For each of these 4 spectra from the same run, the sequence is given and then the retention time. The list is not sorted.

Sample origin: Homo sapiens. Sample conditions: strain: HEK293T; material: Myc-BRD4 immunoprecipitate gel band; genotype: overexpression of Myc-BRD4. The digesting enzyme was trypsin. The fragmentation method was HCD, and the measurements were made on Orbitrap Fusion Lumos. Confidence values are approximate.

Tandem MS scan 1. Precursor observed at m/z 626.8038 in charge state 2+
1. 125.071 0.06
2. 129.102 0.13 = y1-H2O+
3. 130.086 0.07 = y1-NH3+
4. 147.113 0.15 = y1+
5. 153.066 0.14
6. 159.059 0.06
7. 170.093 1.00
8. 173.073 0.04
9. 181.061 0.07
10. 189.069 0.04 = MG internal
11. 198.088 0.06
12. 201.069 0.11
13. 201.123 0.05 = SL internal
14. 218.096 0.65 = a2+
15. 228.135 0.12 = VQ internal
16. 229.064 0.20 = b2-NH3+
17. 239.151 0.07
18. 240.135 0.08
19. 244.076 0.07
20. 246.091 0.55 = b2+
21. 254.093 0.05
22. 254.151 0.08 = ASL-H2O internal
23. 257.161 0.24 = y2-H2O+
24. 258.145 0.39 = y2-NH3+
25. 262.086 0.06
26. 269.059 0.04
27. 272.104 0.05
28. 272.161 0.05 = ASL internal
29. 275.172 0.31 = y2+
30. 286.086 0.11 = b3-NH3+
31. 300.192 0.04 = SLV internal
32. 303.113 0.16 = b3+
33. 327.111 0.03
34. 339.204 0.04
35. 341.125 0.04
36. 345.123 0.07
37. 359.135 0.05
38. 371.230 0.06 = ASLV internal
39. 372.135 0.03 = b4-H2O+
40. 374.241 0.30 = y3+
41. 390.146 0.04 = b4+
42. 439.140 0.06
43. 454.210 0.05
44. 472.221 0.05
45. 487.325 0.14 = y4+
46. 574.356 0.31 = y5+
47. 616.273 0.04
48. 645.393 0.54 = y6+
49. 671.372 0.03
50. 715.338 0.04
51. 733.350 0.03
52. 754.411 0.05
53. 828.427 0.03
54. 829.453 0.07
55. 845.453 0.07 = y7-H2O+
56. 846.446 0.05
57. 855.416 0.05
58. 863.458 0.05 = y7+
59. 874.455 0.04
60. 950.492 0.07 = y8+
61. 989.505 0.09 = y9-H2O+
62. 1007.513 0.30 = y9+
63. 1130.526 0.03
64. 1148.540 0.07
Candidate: NMGSW(diox)ASLVQK (confidence 90%)
Eluted at 78.6 min

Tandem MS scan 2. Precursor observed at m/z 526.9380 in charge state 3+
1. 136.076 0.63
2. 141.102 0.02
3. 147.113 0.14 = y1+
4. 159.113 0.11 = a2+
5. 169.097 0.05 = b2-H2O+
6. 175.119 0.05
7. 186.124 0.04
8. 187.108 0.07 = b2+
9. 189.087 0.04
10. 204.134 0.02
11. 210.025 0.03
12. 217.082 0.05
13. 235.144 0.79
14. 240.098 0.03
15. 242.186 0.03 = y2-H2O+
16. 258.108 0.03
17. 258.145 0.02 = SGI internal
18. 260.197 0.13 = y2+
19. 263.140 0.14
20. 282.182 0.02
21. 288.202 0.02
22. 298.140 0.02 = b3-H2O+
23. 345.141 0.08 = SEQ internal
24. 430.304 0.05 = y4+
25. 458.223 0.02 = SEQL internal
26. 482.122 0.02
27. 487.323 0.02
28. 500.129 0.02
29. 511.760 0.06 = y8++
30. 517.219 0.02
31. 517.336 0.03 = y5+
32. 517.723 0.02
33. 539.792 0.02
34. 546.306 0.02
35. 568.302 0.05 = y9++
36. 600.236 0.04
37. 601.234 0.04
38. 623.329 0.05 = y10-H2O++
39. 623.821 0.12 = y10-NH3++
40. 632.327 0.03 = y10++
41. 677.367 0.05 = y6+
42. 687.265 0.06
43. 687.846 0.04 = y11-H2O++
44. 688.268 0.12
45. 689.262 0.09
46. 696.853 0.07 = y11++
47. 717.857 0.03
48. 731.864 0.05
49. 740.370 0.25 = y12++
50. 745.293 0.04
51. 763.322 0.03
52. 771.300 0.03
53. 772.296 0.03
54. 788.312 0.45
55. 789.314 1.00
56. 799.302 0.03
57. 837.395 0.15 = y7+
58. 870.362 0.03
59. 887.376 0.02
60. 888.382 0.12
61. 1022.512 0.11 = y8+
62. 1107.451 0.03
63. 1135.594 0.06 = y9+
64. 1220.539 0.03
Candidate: VSEQLK(cam)C(cam)C(cam)SGILK (confidence 90%)
Eluted at 24.5 min

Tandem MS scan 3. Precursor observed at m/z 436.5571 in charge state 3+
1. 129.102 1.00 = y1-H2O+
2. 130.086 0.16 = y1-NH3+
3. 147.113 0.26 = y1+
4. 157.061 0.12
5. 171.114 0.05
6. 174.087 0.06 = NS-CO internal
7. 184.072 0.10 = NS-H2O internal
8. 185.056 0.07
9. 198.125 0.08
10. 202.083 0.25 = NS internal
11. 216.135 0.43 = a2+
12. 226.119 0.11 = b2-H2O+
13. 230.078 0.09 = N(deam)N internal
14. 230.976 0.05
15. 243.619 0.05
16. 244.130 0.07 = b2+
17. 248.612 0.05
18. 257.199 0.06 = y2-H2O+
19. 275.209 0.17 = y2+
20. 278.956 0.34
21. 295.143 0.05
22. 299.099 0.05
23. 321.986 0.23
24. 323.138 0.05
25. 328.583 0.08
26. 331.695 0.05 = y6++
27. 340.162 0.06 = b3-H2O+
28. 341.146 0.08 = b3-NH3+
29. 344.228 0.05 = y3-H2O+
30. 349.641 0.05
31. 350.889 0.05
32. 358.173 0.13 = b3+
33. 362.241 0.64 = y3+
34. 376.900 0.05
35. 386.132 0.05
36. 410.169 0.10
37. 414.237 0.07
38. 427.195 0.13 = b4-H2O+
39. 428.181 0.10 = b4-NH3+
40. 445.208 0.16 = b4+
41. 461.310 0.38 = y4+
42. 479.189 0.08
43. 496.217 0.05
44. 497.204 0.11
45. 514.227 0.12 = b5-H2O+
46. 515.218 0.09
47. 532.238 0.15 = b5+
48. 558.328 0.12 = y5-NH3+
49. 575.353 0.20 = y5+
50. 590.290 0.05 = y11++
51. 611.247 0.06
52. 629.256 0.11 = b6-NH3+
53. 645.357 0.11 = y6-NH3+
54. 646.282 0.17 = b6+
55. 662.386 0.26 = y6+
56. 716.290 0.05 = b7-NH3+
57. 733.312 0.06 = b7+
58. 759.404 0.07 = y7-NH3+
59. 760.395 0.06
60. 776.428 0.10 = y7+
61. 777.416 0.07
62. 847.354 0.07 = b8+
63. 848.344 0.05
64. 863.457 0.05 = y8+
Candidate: KN(deam)NSSNSNVSKK (confidence 85%); KNN(deam)SSNSNVSKK (confidence 15%)
Too few site-determining ions to place the modification firmly.
Eluted at 2.0 min

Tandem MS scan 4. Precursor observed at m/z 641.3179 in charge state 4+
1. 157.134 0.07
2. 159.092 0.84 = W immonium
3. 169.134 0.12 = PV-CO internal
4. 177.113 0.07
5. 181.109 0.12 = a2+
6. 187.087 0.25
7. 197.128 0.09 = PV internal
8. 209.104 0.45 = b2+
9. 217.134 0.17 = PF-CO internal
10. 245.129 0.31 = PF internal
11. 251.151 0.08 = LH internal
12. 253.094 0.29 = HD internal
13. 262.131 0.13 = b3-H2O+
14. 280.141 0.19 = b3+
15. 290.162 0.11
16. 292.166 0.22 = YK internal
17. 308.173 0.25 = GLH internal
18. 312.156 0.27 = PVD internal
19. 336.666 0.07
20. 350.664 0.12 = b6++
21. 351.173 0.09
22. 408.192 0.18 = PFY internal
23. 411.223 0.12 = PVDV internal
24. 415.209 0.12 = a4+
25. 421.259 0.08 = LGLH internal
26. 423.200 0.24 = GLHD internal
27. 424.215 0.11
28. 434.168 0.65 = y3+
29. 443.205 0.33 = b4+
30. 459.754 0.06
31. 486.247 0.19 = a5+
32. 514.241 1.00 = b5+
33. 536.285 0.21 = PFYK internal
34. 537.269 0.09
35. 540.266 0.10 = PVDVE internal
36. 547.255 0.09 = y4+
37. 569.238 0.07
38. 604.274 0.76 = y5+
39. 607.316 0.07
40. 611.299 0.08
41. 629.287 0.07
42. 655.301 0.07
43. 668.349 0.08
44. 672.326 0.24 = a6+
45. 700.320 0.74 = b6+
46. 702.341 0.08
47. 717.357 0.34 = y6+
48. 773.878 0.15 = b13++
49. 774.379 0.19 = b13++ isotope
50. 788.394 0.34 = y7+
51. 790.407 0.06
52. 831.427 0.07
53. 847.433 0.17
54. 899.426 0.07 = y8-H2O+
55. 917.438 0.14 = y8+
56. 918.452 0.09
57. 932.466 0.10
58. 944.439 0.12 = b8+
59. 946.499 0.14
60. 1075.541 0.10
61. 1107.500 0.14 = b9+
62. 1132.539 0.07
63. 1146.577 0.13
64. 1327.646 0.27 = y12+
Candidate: HAAYAWPFYKPVDVEALGLHDY (confidence 99%)
Eluted at 126.7 min